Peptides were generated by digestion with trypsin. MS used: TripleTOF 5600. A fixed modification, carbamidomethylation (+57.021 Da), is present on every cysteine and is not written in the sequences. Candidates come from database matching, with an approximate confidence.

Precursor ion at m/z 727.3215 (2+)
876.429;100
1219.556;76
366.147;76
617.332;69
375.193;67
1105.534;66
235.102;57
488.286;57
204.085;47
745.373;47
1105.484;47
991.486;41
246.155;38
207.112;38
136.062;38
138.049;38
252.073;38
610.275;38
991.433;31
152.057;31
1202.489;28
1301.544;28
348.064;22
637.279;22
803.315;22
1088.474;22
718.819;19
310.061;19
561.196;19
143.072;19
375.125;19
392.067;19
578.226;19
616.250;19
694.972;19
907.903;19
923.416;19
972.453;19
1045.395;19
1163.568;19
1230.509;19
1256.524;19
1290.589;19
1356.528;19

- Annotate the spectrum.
  y2+ 246.155, y3+ 375.193, y4+ 488.286, y5+ 617.332, y6+ 745.373, y7+ 876.429, y8+ 991.433, y9+ 1105.484, y10+ 1219.556, y10++ 610.275, y11+ 1290.589, b5+ 578.226, y9-NH3+ 1088.474, y10-NH3+ 1202.489, y11-NH3++ 637.279, b5-NH3+ 561.196, a2+ 207.112, prec-NH3++ 718.819

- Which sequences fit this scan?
  YANNDMQELEAR 99%

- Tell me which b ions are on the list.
  b5.

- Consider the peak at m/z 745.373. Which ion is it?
  m/z 745.373: y6+, the last 6 residues (QELEAR), charge 1+.

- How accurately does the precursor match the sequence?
  We calculate m/z 727.3224, so the error is -1.3 ppm.

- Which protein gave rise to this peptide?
  2-amino-3-ketobutyrate coenzyme A ligase (kbl, P0AB78), residues 153 to 164.